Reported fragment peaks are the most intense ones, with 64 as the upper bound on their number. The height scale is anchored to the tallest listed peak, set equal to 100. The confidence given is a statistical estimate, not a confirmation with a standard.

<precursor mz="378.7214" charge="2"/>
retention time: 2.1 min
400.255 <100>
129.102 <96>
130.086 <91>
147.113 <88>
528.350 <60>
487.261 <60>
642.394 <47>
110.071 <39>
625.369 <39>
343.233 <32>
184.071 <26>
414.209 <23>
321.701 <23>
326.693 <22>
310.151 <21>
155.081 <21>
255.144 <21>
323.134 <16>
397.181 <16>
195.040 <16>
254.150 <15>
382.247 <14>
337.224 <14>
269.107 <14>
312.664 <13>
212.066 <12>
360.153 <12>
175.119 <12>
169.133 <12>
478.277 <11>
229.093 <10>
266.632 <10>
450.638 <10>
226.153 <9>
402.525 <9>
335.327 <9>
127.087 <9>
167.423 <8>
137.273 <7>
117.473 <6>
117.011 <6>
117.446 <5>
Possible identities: {"NNKGPVK": "99%"}
PTMs: none; Chemical formula: C32H57N11O10; Intensity explained: 64%; Bond coverage: 5 of 6; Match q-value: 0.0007; Neutral mass: 755.428 Da; Stretches of unproven order: P5-V6
Peak labels:
127.087  int(GP-CO)
129.102  y1-H2O
130.086  y1-NH3
147.113  y1
155.081  int(GP)
212.066  b2-NH3
229.093  b2
254.150  int(GPV)
321.701  y6²⁺
343.233  y3
382.247  y4-H2O
397.181  b4-NH3
400.255  y4
414.209  b4
528.350  y5
625.369  y6-NH3
642.394  y6

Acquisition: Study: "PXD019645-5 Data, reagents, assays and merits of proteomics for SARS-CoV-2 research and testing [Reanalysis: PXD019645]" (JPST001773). Digestion enzyme: trypsin. Mass spectrometer: Orbitrap Fusion Lumos.